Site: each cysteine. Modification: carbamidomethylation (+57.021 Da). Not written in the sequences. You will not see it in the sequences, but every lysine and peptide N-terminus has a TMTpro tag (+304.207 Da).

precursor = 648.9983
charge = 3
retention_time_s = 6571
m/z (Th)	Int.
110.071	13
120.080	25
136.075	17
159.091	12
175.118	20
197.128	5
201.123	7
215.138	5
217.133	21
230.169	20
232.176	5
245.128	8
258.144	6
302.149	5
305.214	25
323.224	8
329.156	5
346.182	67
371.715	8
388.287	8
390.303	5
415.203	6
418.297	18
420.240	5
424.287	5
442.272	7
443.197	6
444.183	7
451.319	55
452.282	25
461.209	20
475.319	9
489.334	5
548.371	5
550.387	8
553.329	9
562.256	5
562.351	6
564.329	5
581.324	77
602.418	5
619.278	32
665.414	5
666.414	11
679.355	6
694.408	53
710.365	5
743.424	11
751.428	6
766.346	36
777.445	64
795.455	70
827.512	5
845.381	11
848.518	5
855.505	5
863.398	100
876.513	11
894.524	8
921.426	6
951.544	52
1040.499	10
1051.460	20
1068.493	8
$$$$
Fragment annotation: 175.12 is y1+ +R | 346.18 is y3+ +GN | 461.21 is y4+ +N[Deamidated] | 562.26 is y5+ +T | 619.28 is y6+ +G | 766.35 is y7+ +F | 863.40 is y8+ +P | 1051.46 is y10+ +GM | 452.28 is b1+ +F | 581.32 is b2+ +E | 694.41 is b3+ +I | 795.46 is b4+ +T | 894.52 is b5+ +V | 951.54 is b6+ +G | 329.16 is y3-NH3+ | 443.20 is y4-H2O+ | 444.18 is y4-NH3+ | 845.38 is y8-H2O+ | 777.45 is b4-H2O+ | 876.51 is b5-H2O+ | 424.29 is a1+ | 553.33 is a2+ | 666.41 is a3+ | 197.13 is internal IT-H2O | 201.12 is internal TV | 215.14 is internal IT | 217.13 is internal PF-CO | 245.13 is internal PF | 258.14 is internal TVG | 302.15 is internal PFG | 120.08 is imm. F | 305.21 is tag ion
Peptide matches: {"FEITVGMPFGTN[Deamidated]GNR": "confident"}
Modifications: deamidation on N12
Bonds covered: 13 of 14
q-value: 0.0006
Precursor neutral mass: 1943.973 Da
Stretches of unproven order: G13-N14

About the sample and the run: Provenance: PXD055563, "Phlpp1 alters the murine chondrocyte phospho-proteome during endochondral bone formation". The sample was prepared from Mus musculus. The sample: material: chondrocytes; extract: total protein (unenriched); fraction: 11. Proteins were proteolysed with trypsin. Recorded on Orbitrap Fusion Lumos.